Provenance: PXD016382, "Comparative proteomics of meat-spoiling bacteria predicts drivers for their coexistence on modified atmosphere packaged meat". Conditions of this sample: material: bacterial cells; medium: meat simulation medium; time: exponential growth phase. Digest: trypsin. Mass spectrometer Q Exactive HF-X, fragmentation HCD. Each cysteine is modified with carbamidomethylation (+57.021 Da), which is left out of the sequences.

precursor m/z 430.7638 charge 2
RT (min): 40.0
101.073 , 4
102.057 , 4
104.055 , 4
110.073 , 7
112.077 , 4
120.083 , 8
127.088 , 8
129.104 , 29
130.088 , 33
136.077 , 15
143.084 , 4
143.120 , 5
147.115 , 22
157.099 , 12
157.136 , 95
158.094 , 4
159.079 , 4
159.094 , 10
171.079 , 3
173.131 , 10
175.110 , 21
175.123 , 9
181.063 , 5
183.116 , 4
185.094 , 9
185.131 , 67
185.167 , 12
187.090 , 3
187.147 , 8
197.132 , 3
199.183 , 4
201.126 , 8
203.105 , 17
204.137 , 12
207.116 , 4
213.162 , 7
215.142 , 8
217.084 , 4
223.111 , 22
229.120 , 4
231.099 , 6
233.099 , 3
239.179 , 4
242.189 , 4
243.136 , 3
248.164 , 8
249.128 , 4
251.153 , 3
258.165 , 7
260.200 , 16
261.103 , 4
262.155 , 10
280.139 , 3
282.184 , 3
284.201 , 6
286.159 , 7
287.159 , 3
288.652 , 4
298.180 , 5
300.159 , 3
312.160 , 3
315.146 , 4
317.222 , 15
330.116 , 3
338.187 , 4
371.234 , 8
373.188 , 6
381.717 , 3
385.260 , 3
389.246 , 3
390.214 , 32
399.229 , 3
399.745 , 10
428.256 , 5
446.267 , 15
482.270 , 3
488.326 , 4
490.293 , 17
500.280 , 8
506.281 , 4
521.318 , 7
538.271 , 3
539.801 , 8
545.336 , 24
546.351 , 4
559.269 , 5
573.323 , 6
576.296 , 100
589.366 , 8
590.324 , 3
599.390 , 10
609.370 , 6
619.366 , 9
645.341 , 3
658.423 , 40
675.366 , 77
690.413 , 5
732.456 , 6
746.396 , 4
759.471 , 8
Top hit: TTLVEGLK
Probability: 0.99
Molecular formula: C38H69N9O13 | Error: +13.4 ppm | Intensity explained: 25% | Bond coverage: 7 of 7 | Taxon: Carnobacterium divergens | Residues whose order the peaks leave open: none
Assignments: 102.057 = Imm-E, 129.104 = y1-H2O, 130.088 = y1-NH3, 147.115 = y1, 175.110 = a2, 185.094 = b2-H2O, 203.105 = b2, 242.189 = y2-H2O, 260.200 = y2, 298.180 = b3-H2O, 300.159 = internal EGL, 317.222 = y3, 371.234 = y7-H2O²⁺, 399.229 = internal LVEG, 428.256 = y4-H2O, 446.267 = y4, 545.336 = y5, 658.423 = y6, 759.471 = y7